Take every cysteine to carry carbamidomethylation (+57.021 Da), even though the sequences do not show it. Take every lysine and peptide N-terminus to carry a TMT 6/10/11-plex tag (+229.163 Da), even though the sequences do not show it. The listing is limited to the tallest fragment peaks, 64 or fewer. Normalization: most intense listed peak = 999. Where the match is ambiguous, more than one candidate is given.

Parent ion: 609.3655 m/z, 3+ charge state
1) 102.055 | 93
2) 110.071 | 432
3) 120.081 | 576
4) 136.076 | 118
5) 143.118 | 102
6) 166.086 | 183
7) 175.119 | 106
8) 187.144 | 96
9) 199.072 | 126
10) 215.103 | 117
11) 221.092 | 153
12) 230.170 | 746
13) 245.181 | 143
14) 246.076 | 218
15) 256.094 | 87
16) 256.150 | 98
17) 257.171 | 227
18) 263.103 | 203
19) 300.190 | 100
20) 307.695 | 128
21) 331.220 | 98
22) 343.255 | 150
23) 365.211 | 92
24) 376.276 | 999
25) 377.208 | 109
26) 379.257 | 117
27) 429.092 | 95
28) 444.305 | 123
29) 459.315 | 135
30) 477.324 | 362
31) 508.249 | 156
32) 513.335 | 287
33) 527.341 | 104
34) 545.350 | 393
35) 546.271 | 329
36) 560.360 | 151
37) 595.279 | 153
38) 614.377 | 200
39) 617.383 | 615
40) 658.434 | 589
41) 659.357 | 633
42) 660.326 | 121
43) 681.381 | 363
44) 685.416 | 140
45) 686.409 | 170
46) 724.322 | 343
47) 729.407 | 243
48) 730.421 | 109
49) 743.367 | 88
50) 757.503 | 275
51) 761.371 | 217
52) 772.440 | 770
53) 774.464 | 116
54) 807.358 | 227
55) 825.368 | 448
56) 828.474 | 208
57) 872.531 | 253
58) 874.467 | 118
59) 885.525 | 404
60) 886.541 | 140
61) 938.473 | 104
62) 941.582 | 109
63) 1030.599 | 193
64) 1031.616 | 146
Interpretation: NSDLLLLVDTHK
Estimated confidence: 0.99
Elemental formula: C76[13C]8H142N18[15N]2O24 | Precursor error: +1.7 ppm | Bonds covered: 9 of 11 | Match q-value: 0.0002 | Protein: Protein GOLM2 (Golm2, D3ZW58) | Location: 67-78 | Organism: Rattus norvegicus | Observed mass: 1825.075 Da
Peak assignments:
- immonium H, 110.071
- whole tag, 230.170
- y2++, 257.171
- y3++, 307.695
- y4++, 365.211
- y1+, 376.276
- y2+, 513.335
- b3+, 546.271
- y3+, 614.377
- b4+, 659.357
- y4+, 729.407
- b5+, 772.440
- y5+, 828.474
- b6+, 885.525

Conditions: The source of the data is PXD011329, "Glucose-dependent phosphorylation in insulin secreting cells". Species of origin: Rattus norvegicus. Conditions of this sample: strain: INS-1E; material: cell lysate; medium: Krebs-Ringer bicarbonate HEPES buffer; multiplexed conditions: high glucose 16.7 mM and low glucose 2.5 mM at 5, 30 and 60 min. Proteins were subjected to digestion with trypsin. Spectra were acquired on LTQ Orbitrap Elite.